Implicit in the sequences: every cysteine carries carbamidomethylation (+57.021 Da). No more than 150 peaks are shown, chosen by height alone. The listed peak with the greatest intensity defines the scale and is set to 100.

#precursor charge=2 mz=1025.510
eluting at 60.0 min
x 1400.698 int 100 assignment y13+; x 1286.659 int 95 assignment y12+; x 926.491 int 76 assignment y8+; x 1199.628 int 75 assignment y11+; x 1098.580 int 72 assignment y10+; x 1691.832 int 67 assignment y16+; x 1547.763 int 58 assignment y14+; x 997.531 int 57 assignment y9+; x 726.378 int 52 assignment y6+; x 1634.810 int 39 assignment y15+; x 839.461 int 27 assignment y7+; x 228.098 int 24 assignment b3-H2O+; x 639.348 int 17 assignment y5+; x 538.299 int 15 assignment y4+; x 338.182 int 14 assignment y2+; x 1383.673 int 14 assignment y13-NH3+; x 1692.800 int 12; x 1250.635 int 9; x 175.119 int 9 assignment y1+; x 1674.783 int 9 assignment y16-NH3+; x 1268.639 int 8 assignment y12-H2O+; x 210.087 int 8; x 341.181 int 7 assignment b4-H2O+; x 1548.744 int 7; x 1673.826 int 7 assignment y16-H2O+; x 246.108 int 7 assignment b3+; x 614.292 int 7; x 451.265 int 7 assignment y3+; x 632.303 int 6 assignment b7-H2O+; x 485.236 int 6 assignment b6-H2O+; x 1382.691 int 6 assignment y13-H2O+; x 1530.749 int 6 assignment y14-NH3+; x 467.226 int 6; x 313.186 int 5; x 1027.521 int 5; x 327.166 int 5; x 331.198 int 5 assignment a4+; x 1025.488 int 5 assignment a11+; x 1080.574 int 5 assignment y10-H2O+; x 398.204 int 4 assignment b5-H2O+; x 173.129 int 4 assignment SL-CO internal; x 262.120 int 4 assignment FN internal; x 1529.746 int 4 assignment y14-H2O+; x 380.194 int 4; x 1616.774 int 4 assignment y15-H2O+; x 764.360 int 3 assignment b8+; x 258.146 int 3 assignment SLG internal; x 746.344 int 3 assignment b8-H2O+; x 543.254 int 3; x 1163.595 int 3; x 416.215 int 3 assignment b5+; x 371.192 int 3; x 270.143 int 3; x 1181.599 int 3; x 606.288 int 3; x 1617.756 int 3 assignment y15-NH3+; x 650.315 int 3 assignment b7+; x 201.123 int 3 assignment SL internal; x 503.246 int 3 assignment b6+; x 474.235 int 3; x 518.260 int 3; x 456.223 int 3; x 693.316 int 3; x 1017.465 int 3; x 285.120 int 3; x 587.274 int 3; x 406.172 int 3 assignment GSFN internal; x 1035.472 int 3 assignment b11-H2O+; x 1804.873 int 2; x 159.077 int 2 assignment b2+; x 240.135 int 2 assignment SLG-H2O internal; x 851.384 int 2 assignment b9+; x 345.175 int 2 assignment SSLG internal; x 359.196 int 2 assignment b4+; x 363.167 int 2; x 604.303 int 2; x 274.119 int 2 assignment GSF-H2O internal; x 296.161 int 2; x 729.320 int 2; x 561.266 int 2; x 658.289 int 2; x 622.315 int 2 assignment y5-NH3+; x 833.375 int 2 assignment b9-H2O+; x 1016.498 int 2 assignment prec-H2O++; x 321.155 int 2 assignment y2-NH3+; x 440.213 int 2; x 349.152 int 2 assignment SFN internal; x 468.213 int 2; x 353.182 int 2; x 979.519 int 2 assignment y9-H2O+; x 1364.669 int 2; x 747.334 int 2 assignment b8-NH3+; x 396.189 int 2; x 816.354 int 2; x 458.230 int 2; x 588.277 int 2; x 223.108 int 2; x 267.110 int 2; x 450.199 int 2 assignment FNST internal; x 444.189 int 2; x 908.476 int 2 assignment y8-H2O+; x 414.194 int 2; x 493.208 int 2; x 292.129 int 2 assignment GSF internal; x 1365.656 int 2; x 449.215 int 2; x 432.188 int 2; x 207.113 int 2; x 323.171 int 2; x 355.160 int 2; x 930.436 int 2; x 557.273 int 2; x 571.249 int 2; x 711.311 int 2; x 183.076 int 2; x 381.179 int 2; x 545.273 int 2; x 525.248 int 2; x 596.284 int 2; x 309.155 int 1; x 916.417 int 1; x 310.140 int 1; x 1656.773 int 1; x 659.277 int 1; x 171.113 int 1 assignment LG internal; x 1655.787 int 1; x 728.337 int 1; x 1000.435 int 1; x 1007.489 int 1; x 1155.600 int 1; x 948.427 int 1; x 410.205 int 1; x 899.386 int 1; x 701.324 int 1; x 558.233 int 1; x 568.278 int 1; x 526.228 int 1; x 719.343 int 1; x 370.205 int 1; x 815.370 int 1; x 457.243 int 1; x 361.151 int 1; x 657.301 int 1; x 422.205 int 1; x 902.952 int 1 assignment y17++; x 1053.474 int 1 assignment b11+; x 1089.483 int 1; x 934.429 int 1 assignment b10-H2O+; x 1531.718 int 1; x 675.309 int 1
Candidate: ASSLGSFNSTTASLSTSIYR
Assignment confidence: confident
Modified residues: none
Backbone bonds with an ion: 18 of 19
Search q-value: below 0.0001
Organism: Sordaria macrospora
Measured neutral mass: 2049.005 Da

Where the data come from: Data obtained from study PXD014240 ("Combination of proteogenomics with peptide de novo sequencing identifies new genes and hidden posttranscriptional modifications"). The specimen is from Sordaria macrospora. Sample conditions: strain: R19027 (wild type); genotype: wild type; genome: PRJNA391581; material: mycelium; time: 7 days; medium: BMM liquid medium; method: trypsin digestion, pH 8. The digestion used trypsin.